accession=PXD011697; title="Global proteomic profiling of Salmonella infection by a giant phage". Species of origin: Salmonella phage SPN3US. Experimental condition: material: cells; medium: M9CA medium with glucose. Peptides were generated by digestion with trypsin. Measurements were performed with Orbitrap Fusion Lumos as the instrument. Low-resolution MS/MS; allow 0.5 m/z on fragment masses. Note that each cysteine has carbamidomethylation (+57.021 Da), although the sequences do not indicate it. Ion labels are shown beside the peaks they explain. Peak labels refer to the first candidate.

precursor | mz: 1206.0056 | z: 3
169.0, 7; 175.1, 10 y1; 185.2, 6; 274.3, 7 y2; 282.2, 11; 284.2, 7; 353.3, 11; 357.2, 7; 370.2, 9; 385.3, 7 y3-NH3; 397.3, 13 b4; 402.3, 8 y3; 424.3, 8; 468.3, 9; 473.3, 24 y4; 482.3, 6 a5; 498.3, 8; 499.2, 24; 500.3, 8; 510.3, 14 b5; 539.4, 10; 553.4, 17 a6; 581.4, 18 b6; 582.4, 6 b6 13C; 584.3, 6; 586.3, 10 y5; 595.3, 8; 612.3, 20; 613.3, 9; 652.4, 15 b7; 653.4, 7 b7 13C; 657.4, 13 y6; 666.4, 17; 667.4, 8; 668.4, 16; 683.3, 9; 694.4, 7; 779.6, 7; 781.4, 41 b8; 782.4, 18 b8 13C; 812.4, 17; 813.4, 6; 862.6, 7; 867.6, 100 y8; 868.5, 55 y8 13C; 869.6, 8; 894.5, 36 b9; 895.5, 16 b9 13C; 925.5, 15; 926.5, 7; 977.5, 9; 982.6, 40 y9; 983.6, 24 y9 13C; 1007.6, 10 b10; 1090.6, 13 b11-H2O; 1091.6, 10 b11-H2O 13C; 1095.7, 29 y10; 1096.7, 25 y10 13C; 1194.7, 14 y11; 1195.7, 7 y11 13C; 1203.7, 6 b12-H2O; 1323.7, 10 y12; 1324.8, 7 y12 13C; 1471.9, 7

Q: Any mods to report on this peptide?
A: No, nothing to report.

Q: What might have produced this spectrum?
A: IDPALAAEILTLPSANEIAELFEVIDPIAIAQVR - 0.99

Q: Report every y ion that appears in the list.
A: y1, y2, y3, y4, y5, y6, y8, y9, y10, y11 and y12.